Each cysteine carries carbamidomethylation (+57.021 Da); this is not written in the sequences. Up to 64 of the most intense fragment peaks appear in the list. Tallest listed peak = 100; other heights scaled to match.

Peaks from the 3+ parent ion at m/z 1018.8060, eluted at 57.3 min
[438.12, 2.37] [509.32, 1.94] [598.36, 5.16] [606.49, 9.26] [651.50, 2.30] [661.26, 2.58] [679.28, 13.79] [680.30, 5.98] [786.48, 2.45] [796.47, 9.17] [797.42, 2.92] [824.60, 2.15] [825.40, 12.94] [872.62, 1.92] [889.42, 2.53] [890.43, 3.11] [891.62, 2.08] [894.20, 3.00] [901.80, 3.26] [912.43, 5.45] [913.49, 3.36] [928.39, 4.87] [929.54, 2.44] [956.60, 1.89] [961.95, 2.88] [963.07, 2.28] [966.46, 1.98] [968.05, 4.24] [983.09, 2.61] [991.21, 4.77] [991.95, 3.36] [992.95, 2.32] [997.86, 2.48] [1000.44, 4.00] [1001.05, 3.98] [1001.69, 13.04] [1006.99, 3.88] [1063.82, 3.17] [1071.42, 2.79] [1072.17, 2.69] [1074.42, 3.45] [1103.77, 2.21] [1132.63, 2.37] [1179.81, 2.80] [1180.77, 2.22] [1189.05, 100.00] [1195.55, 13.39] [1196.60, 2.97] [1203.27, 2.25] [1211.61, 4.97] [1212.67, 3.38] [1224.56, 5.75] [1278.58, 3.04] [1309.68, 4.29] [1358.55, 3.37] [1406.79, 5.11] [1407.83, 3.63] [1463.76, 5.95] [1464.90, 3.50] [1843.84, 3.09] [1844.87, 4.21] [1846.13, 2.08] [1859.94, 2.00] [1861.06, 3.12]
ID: GLP(ox)GPP(ox)GAP(ox)GPQGFQGPP(ox)GEPGEPGGSGPMGPR [20%]; or GLP(ox)GPP(ox)GAP(ox)GPQGFQGPPGEP(ox)GEPGGSGPMGPR [5%]
Precursor neutral mass: 3053.396 Da
Assigned peaks (first sequence): 912.43 y10, 1195.55 y13, 598.36 y13^2, 796.47 y17^2, 991.21 y21^2, 438.12 b5, 679.28 b8, 1074.42 b12, 1278.58 b14, 1406.79 b15, 1463.76 b16, 1859.94 b20, 661.26 b8-H2O, 928.39 b11-H2O, 680.30 b8 iso1, 913.49 y10 iso1, 929.54 b11-H2O iso1, 1196.60 y13 iso1, 1407.83 b15 iso1, 1464.90 b16 iso1

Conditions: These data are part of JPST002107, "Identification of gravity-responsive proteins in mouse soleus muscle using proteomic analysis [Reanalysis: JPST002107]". In terms of species, the sample is from Mus musculus. Proteomic study of mouse soleus muscle under altered gravity (spaceflight, hypergravity and hindlimb unloading) to find gravity-responsive proteins linked to muscle and bone loss. Muscles from male C57BL/6J mice were analysed against matched controls, and soluble and insoluble protein fractions appear to have been measured separately. Enzymatic digestion was performed using trypsin. Instrument = LTQ Orbitrap Elite. Fragment m/z values are accurate only to about 0.5.